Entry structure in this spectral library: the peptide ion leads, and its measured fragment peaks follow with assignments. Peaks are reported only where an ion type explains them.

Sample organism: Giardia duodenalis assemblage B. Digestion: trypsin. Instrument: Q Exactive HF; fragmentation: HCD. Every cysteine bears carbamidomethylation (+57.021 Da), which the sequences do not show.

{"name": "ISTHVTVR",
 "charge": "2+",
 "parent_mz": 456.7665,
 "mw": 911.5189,
 "peaks": [[72.082, 302, "imm(V)"], [74.061, 149, "imm(T)"], [86.097, 1000, "imm(L/I)"], [110.072, 300, "imm(H)"], [112.087, 23, "imm(R-NH3)"], [158.092, 44, "y1-NH3"], [171.076, 29, "internal ST-H2O"], [173.129, 180, "a2"], [175.119, 247, "y1"], [183.113, 75, "b2-H2O"], [189.087, 31, "internal ST"], [201.124, 139, "b2"], [211.119, 23, "internal TH-CO"], [221.103, 40, "internal TH-H2O"], [239.113, 77, "internal TH"], [274.187, 34, "y2"], [284.161, 36, "b3-H2O"], [306.184, 577, "y5++"], [326.145, 42, "internal STH"], [338.185, 22, "internal THV"], [347.702, 70, "y6-H2O++"], [356.708, 257, "y6++"], [375.235, 215, "y3"], [391.216, 54, "y7-H2O++"], [400.224, 365, "y7++"], [421.216, 22, "b4-H2O"], [474.303, 365, "y4"], [611.364, 191, "y5"], [712.412, 123, "y6"], [799.443, 125, "y7"]]}
Estimated confidence: near certain, 99%